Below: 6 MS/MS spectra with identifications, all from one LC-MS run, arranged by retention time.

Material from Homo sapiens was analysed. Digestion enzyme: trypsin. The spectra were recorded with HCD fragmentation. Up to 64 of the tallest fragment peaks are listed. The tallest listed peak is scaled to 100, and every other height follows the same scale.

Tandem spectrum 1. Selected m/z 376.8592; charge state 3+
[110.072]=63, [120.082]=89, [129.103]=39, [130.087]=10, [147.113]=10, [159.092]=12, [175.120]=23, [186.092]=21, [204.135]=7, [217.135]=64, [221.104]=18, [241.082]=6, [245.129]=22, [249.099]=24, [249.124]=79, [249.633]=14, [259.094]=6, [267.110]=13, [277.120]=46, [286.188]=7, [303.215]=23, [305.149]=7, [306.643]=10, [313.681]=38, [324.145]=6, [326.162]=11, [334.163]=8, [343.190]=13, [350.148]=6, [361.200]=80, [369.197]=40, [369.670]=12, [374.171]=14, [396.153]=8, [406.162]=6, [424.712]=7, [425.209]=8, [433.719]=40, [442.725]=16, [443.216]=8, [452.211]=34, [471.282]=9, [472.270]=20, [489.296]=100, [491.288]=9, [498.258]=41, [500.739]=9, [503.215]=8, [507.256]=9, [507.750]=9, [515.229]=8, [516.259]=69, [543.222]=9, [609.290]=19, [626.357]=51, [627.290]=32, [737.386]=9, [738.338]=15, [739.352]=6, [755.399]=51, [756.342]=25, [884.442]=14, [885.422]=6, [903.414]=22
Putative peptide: PFEEHWRK
Reliability: 0.99
Elemental formula: C53H73N15O13 | Explained intensity: 71% | Species: Homo sapiens
Matched peaks: 110.072 H immonium, 120.082 F immonium, 129.103 y1-H2O, 130.087 y1-NH3, 147.113 y1, 159.092 W immonium, 217.135 a2, 241.082 int EE-H2O, 245.129 b2, 249.099 int EH-H2O, 249.124 int FE-CO, 259.094 int EE, 267.110 int EH, 277.120 int FE, 286.188 y2-NH3, 303.215 y2, 313.681 y4^2+, 324.145 int HW, 343.190 int WR, 369.197 y5-H2O^2+, 374.171 b3, 396.153 int EEH, 406.162 int FEE, 433.719 y6-H2O^2+, 442.725 y6^2+, 471.282 y3-H2O, 472.270 y3-NH3, 489.296 y3, 503.215 b4, 507.256 y7-H2O^2+, 507.750 y7-NH3^2+, 516.259 y7^2+, 543.222 int FEEH, 609.290 int EHWR, 626.357 y4, 737.386 y5-H2O, 755.399 y5, 884.442 y6

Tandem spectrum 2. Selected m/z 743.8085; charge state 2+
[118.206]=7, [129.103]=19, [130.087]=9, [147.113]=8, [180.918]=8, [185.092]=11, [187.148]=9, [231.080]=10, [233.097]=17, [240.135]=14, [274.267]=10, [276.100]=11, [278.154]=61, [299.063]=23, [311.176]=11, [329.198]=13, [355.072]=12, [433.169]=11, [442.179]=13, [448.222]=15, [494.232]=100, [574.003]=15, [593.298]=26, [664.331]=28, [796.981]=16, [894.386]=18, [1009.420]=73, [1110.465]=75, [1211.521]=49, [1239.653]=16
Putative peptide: SGMTTDDDAVSEMK
Reliability: 0.99
Elemental formula: C57H95N15O27S2 | Explained intensity: 69%
Matched peaks: 129.103 y1-H2O, 130.087 y1-NH3, 147.113 y1, 233.097 int MT, 276.100 b3, 278.154 y2, 494.232 y4, 593.298 y5, 664.331 y6, 894.386 y8, 1009.420 y9, 1110.465 y10, 1211.521 y11

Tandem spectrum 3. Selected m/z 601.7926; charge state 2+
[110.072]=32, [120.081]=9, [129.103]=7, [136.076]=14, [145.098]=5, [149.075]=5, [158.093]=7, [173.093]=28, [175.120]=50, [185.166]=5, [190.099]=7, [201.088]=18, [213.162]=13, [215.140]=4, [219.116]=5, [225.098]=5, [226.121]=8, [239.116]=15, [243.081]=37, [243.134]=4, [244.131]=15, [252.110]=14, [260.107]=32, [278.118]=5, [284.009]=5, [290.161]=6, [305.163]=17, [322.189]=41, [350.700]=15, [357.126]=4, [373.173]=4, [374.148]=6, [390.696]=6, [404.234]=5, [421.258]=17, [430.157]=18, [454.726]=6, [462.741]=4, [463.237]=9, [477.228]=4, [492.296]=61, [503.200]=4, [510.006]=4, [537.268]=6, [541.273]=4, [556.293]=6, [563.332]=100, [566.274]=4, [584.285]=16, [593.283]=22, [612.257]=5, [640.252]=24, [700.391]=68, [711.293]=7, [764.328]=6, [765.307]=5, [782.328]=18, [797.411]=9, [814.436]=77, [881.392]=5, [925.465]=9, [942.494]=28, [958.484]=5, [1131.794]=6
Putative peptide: (ac)-SMQNHAAVFR
Reliability: 0.99
Elemental formula: C51H79N17O15S | Explained intensity: 73% | Species: Homo sapiens
Matched peaks: 110.072 H immonium, 120.081 F immonium, 158.093 y1-NH3, 175.120 y1, 243.081 b2-H2O, 252.110 int NH, 260.107 int MQ, 305.163 y2-NH3, 322.189 y2, 350.700 y6^2+, 374.148 int MQN, 404.234 y3-NH3, 421.258 y3, 463.237 y8-NH3^2+, 492.296 y4, 537.268 y9^2+, 563.332 y5, 593.283 parent-NH3^2+, 612.257 a5, 640.252 b5, 700.391 y6, 711.293 b6, 765.307 b7-NH3, 782.328 b7, 797.411 y7-NH3, 814.436 y7, 881.392 b8, 925.465 y8-NH3, 942.494 y8

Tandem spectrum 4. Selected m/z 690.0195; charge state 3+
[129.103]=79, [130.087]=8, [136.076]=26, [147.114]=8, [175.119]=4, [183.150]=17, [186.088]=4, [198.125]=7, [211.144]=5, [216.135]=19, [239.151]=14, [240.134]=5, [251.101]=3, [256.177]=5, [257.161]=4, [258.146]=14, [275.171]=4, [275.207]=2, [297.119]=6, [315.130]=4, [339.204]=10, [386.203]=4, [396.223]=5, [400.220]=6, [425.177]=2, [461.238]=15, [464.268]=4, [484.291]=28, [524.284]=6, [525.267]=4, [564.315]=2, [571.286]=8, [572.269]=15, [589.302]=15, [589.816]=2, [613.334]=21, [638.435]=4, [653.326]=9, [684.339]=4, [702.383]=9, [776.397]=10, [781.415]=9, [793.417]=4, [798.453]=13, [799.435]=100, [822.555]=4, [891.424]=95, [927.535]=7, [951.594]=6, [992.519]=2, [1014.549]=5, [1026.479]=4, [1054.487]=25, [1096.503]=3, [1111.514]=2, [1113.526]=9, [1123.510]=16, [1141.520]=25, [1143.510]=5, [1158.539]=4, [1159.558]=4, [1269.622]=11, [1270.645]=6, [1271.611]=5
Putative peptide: VRIDEYDYSKPIQGQ(deam)QK
Reliability: 0.98
Elemental formula: C91H142N24O31 | Explained intensity: 85% | Species: Homo sapiens
Matched peaks: 129.103 y1-H2O, 130.087 y1-NH3, 136.076 Y immonium, 147.114 y1, 183.150 int PI-CO, 186.088 int QG, 198.125 int SK-H2O, 211.144 int PI, 216.135 int SK, 239.151 b2-NH3, 251.101 int YS, 256.177 b2, 257.161 y2-H2O, 258.146 y2-NH3, 275.171 y2, 315.130 int QGQ(deam), 339.204 int PIQ, 386.203 y3-H2O, 396.223 int PIQG, 400.220 y7^2+, 461.238 y4, 464.268 y8^2+, 484.291 b4, 525.267 int PIQGQ(deam), 572.269 y5-NH3, 589.302 y5, 613.334 b5, 653.326 int PIQGQ(deam)Q, 684.339 parent-NH3^3+, 702.383 y6, 776.397 b6, 799.435 y7, 891.424 b7, 927.535 y8, 1054.487 b8, 1113.526 a9, 1123.510 b9-H2O, 1141.520 b9, 1269.622 b10

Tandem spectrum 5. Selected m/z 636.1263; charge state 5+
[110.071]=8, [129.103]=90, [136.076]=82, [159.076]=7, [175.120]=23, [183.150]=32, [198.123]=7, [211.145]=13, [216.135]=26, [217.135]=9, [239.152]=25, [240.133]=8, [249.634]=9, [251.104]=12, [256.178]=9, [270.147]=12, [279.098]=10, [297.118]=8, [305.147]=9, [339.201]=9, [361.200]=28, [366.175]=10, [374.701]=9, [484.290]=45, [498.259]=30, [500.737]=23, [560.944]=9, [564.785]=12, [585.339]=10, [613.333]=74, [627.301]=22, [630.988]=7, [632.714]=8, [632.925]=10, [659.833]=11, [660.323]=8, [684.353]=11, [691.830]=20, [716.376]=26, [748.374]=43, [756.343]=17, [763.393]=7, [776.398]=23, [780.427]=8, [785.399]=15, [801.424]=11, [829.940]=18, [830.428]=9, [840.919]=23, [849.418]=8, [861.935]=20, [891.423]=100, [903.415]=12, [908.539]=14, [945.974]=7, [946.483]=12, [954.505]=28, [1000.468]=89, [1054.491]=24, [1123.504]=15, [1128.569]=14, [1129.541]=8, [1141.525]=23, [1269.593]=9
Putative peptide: VRIDEYDYSKPIQGQQKKPFEEHWR
Reliability: 0.99
Elemental formula: C144H214N40O42 | Explained intensity: 71% | Species: Homo sapiens
Matched peaks: 110.071 H immonium, 136.076 Y immonium, 175.120 y1, 183.150 int PI-CO, 198.123 int SK-H2O, 211.145 int PI, 216.135 int SK, 239.152 b2-NH3, 249.634 y3^2+, 251.104 int YS, 256.178 b2, 279.098 int YD, 305.147 y4-H2O^2+, 339.201 int PIQ, 361.200 y2, 484.290 b4, 498.259 y3, 500.737 y7^2+, 564.785 y8^2+, 585.339 a5, 613.333 b5, 627.301 y4, 684.353 y10-NH3^2+, 748.374 y11-NH3^2+, 756.343 y5, 776.398 b6, 785.399 y12^2+, 840.919 y13-NH3^2+, 891.423 b7, 903.415 y6, 954.505 y15^2+, 1000.468 y7, 1054.491 b8, 1123.504 b9-H2O, 1128.569 y8, 1141.525 b9

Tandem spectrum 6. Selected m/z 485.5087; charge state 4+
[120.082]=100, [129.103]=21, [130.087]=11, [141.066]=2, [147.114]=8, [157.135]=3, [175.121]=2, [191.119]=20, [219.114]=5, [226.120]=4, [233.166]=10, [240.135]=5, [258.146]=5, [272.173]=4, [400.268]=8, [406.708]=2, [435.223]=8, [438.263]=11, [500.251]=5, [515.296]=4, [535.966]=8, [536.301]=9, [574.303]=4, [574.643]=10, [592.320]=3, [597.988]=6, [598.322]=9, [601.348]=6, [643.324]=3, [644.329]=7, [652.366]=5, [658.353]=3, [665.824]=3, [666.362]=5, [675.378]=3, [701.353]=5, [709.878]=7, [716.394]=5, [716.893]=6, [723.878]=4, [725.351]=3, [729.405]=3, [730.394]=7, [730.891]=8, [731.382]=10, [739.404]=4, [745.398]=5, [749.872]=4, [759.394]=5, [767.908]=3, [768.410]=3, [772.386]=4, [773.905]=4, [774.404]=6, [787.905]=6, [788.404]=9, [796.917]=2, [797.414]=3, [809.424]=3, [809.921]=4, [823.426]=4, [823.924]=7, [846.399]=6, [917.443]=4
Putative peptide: FADGSIRTSELRLSMQK
Reliability: 0.90
Elemental formula: C82H139N25O27S | Explained intensity: 49% | Species: Homo sapiens
Matched peaks: 120.082 F immonium, 129.103 y1-H2O, 130.087 y1-NH3, 147.114 y1, 191.119 a2, 219.114 b2, 258.146 y2-NH3, 438.263 y7^2+, 535.966 y14^3+, 536.301 y14^3+ isotope, 574.303 y15^3+, 597.988 y16^3+, 598.322 y16^3+ isotope, 666.362 y11-NH3^2+, 823.924 b15-H2O^2+